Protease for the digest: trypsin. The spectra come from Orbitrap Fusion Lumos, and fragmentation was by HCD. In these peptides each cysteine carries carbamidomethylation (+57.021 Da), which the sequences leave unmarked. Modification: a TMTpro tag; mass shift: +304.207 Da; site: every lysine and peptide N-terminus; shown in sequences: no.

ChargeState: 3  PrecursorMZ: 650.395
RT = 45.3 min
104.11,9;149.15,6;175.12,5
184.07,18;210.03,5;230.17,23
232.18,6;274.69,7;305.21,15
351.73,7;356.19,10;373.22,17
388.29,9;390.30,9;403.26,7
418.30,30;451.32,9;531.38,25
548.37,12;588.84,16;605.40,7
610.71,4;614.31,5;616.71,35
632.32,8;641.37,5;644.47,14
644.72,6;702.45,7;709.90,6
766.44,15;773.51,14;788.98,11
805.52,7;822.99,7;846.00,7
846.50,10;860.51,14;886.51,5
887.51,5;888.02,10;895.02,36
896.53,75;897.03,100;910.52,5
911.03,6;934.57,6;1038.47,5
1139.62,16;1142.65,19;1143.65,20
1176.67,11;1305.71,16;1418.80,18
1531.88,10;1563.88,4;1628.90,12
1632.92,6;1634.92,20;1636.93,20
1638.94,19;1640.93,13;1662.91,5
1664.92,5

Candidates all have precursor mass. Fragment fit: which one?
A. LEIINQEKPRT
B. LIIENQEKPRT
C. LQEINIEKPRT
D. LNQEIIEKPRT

B (LIIENQEKPRT). b and y ions with a match: 11 for A, 16 for B, 8 for C and 8 for D.

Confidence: 99%
Marked peaks: 373.22 [y3], 805.52 [y4], 403.26 [y4^2], 934.57 [y5], 1176.67 [y7], 588.84 [y7^2], 1305.71 [y8], 1418.80 [y9], 709.90 [y9^2], 1531.88 [y10], 766.44 [y10^2], 418.30 [b1], 531.38 [b2], 644.47 [b3], 773.51 [b4], 788.98 [b8^2], 356.19 [y3-17], 390.30 [a1], 644.72 [precursor-17^3], 305.21 [cleaved tag]